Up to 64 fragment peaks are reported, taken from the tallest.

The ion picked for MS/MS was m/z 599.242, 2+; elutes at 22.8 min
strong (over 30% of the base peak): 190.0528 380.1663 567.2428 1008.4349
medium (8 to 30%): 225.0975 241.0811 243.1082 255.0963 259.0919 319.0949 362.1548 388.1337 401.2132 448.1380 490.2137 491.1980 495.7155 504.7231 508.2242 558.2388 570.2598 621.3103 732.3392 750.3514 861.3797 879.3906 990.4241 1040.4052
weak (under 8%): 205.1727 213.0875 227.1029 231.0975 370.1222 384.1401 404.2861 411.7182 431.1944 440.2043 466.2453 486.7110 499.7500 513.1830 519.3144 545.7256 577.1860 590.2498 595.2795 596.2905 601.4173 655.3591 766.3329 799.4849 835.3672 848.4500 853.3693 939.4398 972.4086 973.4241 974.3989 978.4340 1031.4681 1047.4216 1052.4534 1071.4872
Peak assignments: y2 +SH 243.11, y3 +H 380.17, y4 +Q 508.22, y5 +L 621.31, y6 +E 750.35, y7 +E 879.39, y7²⁺ 440.20, y8 +E 1008.43, y8²⁺ 504.72, b1 +(ac)-M(ox) 190.05, b2 +E 319.09, b3 +E 448.14, b4 +E 577.19, y2-H2O 225.10, y3-H2O 362.15, y4-H2O 490.21, y4-NH3 491.20, y6-H2O 732.34, y7-H2O 861.38, y7-H2O²⁺ 431.19, y8-H2O 990.42, y8-H2O²⁺ 495.72, b2-CH4SO 255.10, b3-CH4SO 384.14, b4-CH4SO 513.18, precursor-CH4SO²⁺ 567.24, internal-EE-CO 231.10, internal-EE-H2O 241.08, internal-EE 259.09, internal-EEE-H2O 370.12, internal-EEE 388.13
Sequence: (ac)-M(ox)EEELQHSH
Conf.: very high, 99%
Modified residues: acetylation on the N-terminus and oxidation on M1; Chemical formula: C48H72N14O20S; Calculated monoisotopic mass: 1196.4768 Da; Matched intensity: 72%; Protein: F-box only protein 30 (FBXO30, Q8TB52); Location: 1-9; Order not shown by the fragments: S8-H9

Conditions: Sample source (organism): Homo sapiens. Conditions of this sample: strain: BT-474; material: cultured breast cancer cells; extract: full proteome, hydrophilic strong anion exchange fractionation; fraction: 22. These are HCD spectra.